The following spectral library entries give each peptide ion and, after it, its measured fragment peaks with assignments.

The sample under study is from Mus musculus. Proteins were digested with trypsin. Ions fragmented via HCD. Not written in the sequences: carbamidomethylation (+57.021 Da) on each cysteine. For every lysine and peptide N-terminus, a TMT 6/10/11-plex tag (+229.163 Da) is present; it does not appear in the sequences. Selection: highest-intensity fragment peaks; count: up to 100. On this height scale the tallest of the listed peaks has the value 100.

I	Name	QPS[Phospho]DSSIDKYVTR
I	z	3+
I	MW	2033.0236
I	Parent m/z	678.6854
[102.056, 2]
[110.072, 7]
[112.088, 4] Imm-R-17
[115.087, 2]
[116.071, 2]
[133.061, 5]
[136.076, 7] Imm-Y
[156.123, 2]
[158.093, 6] y1-17
[158.137, 2]
[167.082, 2]
[171.077, 3]
[173.084, 2]
[173.129, 2] SI-28 internal
[173.150, 13]
[175.120, 29] y1
[175.157, 2]
[176.160, 8]
[186.088, 2]
[188.160, 4]
[201.124, 2] SI internal
[208.109, 2]
[220.756, 5]
[230.171, 75] cleaved tag
[230.183, 2]
[245.114, 2]
[247.197, 9]
[248.181, 4]
[259.141, 5] y2-17
[276.167, 5] y2
[320.169, 2]
[330.235, 40] a1
[358.230, 70] b1
[369.105, 2]
[375.236, 2] y3
[376.275, 2]
[448.283, 46] y5^2+
[505.797, 6] y6^2+
[538.299, 2] y4
[591.837, 6]
[592.340, 9]
[605.857, 4] y8^2+
[620.400, 2] KYV internal
[627.356, 7]
[627.858, 11]
[631.349, 6]
[636.358, 2] DKY internal
[639.330, 10] b4-98
[640.020, 11]
[640.363, 6] y9-18^2+
[646.025, 100] precursor-98^3+
[649.318, 2]
[649.371, 43] y9^2+
[652.028, 50]
[657.343, 5]
[684.398, 5]
[698.369, 2] y10-17^2+
[699.888, 9] b9-98^2+
[706.886, 2] y10^2+
[708.890, 4]
[726.363, 4] b5-98
[737.435, 2]
[740.386, 2]
[741.391, 2] y11-98^2+
[741.448, 2]
[746.388, 4]
[755.392, 32]
[767.419, 2]
[767.911, 2]
[774.917, 2]
[780.916, 2]
[781.417, 6] b10-98^2+
[781.849, 2]
[789.922, 38] y12-98^2+
[798.927, 16]
[813.396, 6] b6-98
[845.438, 2]
[853.947, 2]
[874.455, 2]
[878.533, 2] y5-17
[881.470, 4] b12-98^2+
[882.463, 5]
[889.471, 4]
[889.969, 11]
[890.977, 12]
[891.474, 19]
[895.561, 7] y5
[898.483, 2]
[956.439, 2]
[993.562, 2] y6-17
[1010.581, 4] y6
[1041.510, 7] b8-98
[1143.612, 3]
[1297.735, 2] y9
[1421.698, 4]
[1424.712, 6]
[1509.769, 8]
[1578.828, 6] y12-98
[1621.803, 2]
[1627.804, 4]
Confidence in the match: high

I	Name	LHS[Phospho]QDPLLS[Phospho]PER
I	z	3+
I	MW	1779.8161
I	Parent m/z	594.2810
[101.072, 9] Imm-Q
[102.056, 6] Imm-E
[110.072, 60] Imm-H
[112.088, 6] Imm-R-17
[113.072, 4]
[115.087, 7]
[116.071, 5]
[136.076, 16]
[139.087, 7]
[144.066, 15]
[153.103, 5]
[167.082, 32]
[175.119, 32] y1
[176.160, 9]
[183.150, 24]
[195.077, 7]
[226.664, 8]
[230.171, 53] cleaved tag
[239.095, 8]
[240.661, 8] b2^2+
[244.129, 5]
[248.182, 6]
[255.146, 9]
[275.171, 14] b3-98^2+
[283.685, 74]
[285.010, 17]
[296.089, 6]
[303.020, 5]
[304.021, 6]
[315.260, 7] a1
[323.172, 9]
[325.204, 50]
[339.201, 30] b4-98^2+
[343.256, 36] b1
[352.209, 8]
[355.070, 14]
[376.219, 7]
[376.277, 6]
[378.141, 7] LS[Phospho]P internal
[388.200, 17]
[390.218, 5]
[396.715, 100] b5-98^2+
[396.739, 8]
[401.216, 32] y3
[405.721, 5]
[445.240, 5] b6-98^2+
[445.703, 18] b5^2+
[470.238, 13] y4-98
[480.315, 16] b2
[483.318, 6]
[488.248, 5]
[516.298, 5]
[549.336, 14] b3-98
[583.322, 61] y5-98
[696.406, 18] y6-98
[792.421, 26] b5-98
[793.461, 65] y7-98
[811.469, 16]
Confidence in the match: very high